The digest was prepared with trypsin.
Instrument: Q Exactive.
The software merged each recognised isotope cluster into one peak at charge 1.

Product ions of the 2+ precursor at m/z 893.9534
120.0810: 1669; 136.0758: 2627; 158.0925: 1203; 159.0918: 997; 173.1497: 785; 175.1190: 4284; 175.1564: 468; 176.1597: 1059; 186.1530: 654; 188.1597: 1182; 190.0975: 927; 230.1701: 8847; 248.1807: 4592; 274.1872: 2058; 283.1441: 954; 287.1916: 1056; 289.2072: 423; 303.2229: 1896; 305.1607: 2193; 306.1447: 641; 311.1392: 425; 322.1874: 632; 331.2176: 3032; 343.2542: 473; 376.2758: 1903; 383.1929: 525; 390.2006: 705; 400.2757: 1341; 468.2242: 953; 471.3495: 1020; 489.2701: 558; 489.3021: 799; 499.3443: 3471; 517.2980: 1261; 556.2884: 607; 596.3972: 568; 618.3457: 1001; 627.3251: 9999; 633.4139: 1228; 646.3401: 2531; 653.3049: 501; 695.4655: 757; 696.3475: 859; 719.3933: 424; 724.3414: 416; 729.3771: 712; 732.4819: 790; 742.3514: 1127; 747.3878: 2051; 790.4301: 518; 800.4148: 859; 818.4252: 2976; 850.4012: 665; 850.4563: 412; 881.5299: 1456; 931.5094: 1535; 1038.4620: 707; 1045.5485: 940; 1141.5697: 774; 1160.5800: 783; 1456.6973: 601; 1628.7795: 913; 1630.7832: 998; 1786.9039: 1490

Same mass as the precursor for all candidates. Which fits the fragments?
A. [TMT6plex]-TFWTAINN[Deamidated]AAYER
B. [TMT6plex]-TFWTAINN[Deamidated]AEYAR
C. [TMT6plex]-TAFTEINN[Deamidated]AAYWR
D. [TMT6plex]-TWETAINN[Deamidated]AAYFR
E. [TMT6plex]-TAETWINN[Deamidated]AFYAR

Candidate D: [TMT6plex]-TWETAINN[Deamidated]AAYFR. b and y ions matched in the spectrum: 3 for A, 3 for B, 3 for C, 15 for D and 10 for E.

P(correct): 0.99
Peak identities: 120.0810 (imm. F) | 136.0758 (imm. Y) | 158.0925 (y1-NH3) | 159.0918 (imm. W) | 175.1190 (y1) | 230.1701 (tag ion) | 283.1441 (internal YF-CO) | 303.2229 (a1) | 305.1607 (y2-NH3) | 306.1447 (internal AAY) | 311.1392 (internal YF) | 322.1874 (y2) | 331.2176 (b1) | 468.2242 (y3-NH3) | 489.3021 (a2) | 517.2980 (b2) | 556.2884 (y4) | 618.3457 (a3) | 627.3251 (y5) | 646.3401 (b3) | 719.3933 (a4) | 729.3771 (b4-H2O) | 742.3514 (y6) | 747.3878 (b4) | 790.4301 (a5) | 800.4148 (b5-H2O) | 818.4252 (b5) | 931.5094 (b6) | 1045.5485 (b7) | 1141.5697 (y10) | 1160.5800 (b8) | 1456.6973 (y12) | 1786.9039 (p)